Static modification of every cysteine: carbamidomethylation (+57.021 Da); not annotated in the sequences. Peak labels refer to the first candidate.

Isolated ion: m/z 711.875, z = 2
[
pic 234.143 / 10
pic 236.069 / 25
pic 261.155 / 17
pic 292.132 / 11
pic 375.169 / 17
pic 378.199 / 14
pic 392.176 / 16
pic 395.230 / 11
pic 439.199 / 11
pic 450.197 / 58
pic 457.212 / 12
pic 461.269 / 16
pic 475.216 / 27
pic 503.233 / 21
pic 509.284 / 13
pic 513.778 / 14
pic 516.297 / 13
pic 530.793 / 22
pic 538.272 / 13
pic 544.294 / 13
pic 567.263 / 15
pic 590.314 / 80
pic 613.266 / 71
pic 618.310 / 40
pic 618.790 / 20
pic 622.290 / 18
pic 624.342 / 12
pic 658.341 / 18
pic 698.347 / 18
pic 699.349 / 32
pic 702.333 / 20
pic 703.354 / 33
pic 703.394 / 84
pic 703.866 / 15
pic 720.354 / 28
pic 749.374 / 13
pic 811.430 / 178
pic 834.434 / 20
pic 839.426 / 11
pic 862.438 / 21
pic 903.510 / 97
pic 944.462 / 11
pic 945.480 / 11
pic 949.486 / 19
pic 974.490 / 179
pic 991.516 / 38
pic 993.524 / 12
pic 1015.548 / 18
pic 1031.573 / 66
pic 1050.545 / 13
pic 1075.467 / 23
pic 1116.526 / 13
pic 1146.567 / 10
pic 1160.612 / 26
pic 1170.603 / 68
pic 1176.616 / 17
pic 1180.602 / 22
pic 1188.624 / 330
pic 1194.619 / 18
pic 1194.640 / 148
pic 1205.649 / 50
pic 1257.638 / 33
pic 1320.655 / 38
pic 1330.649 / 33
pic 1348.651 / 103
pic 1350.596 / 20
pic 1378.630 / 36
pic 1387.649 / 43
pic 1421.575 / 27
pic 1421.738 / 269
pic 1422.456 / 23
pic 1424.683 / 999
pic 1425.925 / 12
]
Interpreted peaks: y2 +NK at 261.155 | y4 +TV at 461.269 | y5 +E at 590.314 | y6 +I at 703.394 | y7 +K(lac) at 903.510 | y8 +Q at 1031.573 | y8++ at 516.297 | y9 +Y at 1194.640 | b3 +EVY at 392.176 | b5 +QK(lac) at 720.354 | y9-H2O at 1176.616 | b5-H2O at 702.333 | b7-H2O at 944.462 | precursor-NH3++ at 703.354
Peptide: EVYQK(lac)IETVNK [90%]
Theoretical neutral mass: 1421.7402 Da; Explained intensity: 16%; Bonds covered: 7 of 10; Source protein: Cytoplasmic aconitate hydratase (Aco1, P28271); Species: Mus musculus; Residues the ladder does not order: E1-V2, T8-V9, N10-K11

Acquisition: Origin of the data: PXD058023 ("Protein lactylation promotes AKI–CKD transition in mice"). The analysed material came from Mus musculus. Sample conditions: material: kidney. Digestion of the proteins employed trypsin. For these measurements the instrument was timsTOF Pro. Fragments with a clear isotope pattern were recalculated as singly charged ions.